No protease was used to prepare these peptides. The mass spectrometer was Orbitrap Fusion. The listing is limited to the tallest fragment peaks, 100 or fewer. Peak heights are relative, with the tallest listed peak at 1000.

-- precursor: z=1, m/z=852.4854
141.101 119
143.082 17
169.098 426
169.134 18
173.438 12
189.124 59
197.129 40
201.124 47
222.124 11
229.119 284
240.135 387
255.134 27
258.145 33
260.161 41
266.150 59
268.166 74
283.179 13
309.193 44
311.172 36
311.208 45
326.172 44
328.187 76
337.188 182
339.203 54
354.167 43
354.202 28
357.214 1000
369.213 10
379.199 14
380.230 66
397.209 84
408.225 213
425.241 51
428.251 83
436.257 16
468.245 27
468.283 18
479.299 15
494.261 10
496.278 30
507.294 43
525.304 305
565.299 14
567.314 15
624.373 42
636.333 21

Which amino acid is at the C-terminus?
That is valine (V).

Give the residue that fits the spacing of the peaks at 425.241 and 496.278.
Gap 71.037: alanine (A), residue mass 71.037.

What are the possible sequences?
  VEVPAPAAV (confidence 99%)

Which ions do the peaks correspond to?
ion	m/z
int(AA)	143.08
int(PA)	169.10
int(VP-CO)	169.13
y2	189.12
int(VP)	197.13
a2	201.12
b2	229.12
int(APA)	240.14
y3	260.16
int(PAP)	266.15
int(VPA)	268.17
int(APAA)	311.17
int(EVP)	326.17
b3	328.19
int(PAPA)	337.19
y4-H2O	339.20
y4	357.21
int(EVPA)	397.21
int(PAPAA)	408.23
b4	425.24
y5	428.25
a5	468.28
b5	496.28
y6	525.30
y7	624.37